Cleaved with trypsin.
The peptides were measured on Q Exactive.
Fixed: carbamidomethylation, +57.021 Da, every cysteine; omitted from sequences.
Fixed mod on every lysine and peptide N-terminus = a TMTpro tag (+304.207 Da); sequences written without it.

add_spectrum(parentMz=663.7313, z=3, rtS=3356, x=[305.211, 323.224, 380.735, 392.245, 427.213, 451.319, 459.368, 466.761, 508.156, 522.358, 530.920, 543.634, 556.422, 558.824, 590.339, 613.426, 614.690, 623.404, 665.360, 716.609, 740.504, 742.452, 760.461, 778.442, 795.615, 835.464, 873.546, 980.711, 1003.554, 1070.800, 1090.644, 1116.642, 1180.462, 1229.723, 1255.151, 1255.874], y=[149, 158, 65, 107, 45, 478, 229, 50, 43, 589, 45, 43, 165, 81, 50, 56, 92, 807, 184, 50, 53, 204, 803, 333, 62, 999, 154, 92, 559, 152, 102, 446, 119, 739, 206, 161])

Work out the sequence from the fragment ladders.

A neutral mass of 1988.172 Da follows from the precursor at m/z 663.7313 with charge 3+.

Here is the y series, read from the C-terminus and starting from water plus a proton (19.018):
y1 451.319: +432.301 = K(+304.21)
y2 522.358: +71.039 = A
y3 623.404: +101.046 = T
y4 760.461: +137.057 = H
y5 873.546: +113.085 = L/I
Final y -> MH+: 1115.63 = an unassigned stretch

b series, N-terminal end first, starting from the mass of a proton (1.007):
b1 392.245: +391.238 = S with the terminal +304.21
b3 665.360: +273.115 = a gap that fits C(+57.02) + L/I, or S + W (order open)
b4 778.442: +113.082 = L/I
b5 835.464: +57.022 = G
b7 1003.554: +168.090 = a gap that fits A + P (order open)
b8 1116.642: +113.088 = L/I
b9 1229.723: +113.081 = L/I

The steps fix S[gap 273.115]LG[gap 168.090]LLHTAK, where a mass stands for residues that they leave open. L = Leu or Ile.

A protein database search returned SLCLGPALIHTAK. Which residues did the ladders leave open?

LC(cam) weighs 273.115, for the gap of 273.115.
PA weighs 168.090, for the gap of 168.090.
The whole peptide comes to 1988.174 Da, against 1988.172 measured.

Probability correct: 99%
Fragment annotation:
835.464 → b(5)
623.404 → y(3)
760.461 → y(4)
1229.723 → b(9)
522.358 → y(2)
1003.554 → b(7)
451.319 → y(1)
1116.642 → b(8)
778.442 → b(4)
742.452 → y(4)-H2O
665.360 → b(3)
873.546 → y(5)
392.245 → b(1)
380.735 → y(4)²⁺